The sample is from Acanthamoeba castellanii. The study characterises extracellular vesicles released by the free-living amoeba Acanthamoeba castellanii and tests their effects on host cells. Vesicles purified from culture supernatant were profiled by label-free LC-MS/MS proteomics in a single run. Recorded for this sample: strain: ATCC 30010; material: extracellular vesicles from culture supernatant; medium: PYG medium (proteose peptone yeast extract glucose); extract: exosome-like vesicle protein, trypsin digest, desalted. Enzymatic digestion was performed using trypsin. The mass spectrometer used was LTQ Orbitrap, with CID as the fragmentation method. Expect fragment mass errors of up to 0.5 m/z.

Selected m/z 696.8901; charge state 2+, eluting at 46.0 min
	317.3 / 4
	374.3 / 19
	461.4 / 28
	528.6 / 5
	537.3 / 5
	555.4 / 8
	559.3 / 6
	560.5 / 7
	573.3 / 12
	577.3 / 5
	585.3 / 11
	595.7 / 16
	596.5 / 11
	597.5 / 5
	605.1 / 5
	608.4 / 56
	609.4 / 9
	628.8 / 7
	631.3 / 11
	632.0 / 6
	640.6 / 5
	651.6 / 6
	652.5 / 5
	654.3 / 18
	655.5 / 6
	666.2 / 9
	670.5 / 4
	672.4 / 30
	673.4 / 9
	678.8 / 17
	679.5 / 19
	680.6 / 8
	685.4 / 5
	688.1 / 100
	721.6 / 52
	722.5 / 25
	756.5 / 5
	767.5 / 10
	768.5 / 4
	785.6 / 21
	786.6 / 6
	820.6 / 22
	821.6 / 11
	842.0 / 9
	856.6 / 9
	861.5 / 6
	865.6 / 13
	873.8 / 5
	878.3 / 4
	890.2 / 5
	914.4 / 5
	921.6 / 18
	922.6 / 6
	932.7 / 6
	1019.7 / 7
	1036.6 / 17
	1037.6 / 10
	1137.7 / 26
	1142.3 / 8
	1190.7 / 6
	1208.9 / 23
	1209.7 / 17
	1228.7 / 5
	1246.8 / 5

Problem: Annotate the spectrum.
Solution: 317.3 [y3 +AVK], 374.3 [y4 +G], 461.4 [y5 +S], 608.4 [y6 +F], 721.6 [y7 +L], 820.6 [y8 +V], 921.6 [y9 +T], 1036.6 [y10 +D], 1137.7 [y11 +T], 1208.9 [y12 +A], 605.1 [y12^2+], 640.6 [y13^2+ +A], 573.3 [b6], 672.4 [b7 +V], 785.6 [b8 +L], 932.7 [b9 +F], 1246.8 [b13], 1190.7 [y12-18], 555.4 [b6-18], 654.3 [b7-18], 767.5 [b8-18], 1228.7 [b13-18], 688.1 [precursor-18^2+], 609.4 [y6 M+1], 673.4 [b7 M+1], 722.5 [y7 M+1], 786.6 [b8 M+1], 821.6 [y8 M+1], 922.6 [y9 M+1], 1037.6 [y10 M+1], 1209.7 [y12 M+1]

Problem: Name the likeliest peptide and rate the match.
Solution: IAATDTVLFSGAVK [99%]

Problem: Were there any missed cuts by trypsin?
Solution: Zero.

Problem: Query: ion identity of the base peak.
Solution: m/z 688.1 is due to precursor-18^2+, that is, the whole peptide after loss of water.

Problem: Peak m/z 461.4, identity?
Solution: m/z 461.4 is identified as y5, representing the last 5 residues (SGAVK), charge 1+.

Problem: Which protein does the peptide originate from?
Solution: Leucine-binding protein domain-containing protein (ACA1_279470, L8H749), residues 554 to 567.